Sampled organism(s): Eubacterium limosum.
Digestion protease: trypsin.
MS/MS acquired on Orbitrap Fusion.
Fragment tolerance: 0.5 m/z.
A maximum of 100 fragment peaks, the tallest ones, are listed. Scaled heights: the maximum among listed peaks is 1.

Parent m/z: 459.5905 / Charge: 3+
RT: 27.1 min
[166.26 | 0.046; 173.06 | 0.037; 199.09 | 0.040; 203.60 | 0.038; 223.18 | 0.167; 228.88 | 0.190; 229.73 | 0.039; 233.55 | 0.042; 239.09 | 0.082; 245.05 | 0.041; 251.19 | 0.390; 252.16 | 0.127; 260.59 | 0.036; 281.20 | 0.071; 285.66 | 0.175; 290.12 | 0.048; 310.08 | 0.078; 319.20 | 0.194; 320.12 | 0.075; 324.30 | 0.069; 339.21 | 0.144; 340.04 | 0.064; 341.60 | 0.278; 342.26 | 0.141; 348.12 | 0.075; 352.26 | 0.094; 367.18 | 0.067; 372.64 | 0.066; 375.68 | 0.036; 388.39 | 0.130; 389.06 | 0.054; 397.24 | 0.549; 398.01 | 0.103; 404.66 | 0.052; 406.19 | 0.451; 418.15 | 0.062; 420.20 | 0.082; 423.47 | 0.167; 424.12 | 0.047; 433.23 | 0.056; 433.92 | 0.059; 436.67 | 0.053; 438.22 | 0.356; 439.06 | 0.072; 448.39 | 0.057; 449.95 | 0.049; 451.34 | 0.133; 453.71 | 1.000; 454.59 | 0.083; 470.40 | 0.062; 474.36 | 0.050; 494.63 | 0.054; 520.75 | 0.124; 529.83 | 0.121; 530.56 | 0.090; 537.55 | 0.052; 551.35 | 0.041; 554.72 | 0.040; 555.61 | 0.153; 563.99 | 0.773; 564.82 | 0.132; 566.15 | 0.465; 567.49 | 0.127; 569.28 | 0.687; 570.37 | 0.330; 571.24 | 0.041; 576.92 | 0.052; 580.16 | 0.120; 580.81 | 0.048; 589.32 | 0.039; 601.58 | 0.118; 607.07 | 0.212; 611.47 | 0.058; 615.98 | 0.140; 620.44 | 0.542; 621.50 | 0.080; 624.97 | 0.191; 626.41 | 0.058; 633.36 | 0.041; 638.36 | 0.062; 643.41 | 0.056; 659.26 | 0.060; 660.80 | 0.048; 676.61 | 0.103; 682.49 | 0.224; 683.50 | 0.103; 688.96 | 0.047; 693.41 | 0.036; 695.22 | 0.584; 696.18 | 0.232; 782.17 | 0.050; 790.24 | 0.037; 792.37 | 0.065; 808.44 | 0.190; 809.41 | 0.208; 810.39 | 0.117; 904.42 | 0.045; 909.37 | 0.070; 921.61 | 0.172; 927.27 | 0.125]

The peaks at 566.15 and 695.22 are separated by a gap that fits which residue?
The spacing of 129.07 matches glutamate (E), whose residue mass is 129.04.

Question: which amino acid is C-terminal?
Lysine [K].

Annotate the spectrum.
319.20	y3 +TAK
228.88	y4^2+ +H
569.28	y5 +L
682.49	y6 +I
341.60	y6^2+
406.19	y7^2+ +E
563.99	y10^2+ +TVD
620.44	y11^2+ +L
251.19	b2 +HL
352.26	b3 +T
451.34	b4 +V
566.15	b5 +D
695.22	b6 +E
808.44	b7 +I
921.61	b8 +L
529.83	b9^2+ +H
615.98	b11^2+ +TA
551.35	y5-H2O
433.23	b4-H2O
339.21	b6-H2O^2+
520.75	b9-H2O^2+
607.07	b11-H2O^2+
223.18	a2
324.30	a3
453.71	precursor-H2O^3+
570.37	y5 iso1
683.50	y6 iso1
696.18	b6 iso1

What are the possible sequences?
1. HLTVDEILHTAK - near certain, 99%

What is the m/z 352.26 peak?
m/z 352.26 corresponds to b3, i.e. the first 3 residues (HLT), charge 1+.

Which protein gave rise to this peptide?
B12-binding domain-containing radical SAM protein (B2M23_05570, A0AAC9QSV6), residues 320 to 331 (other genes whose proteins hold it: 1).

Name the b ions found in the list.
b2, b3, b4, b5, b6, b7, b8, b9 and b11.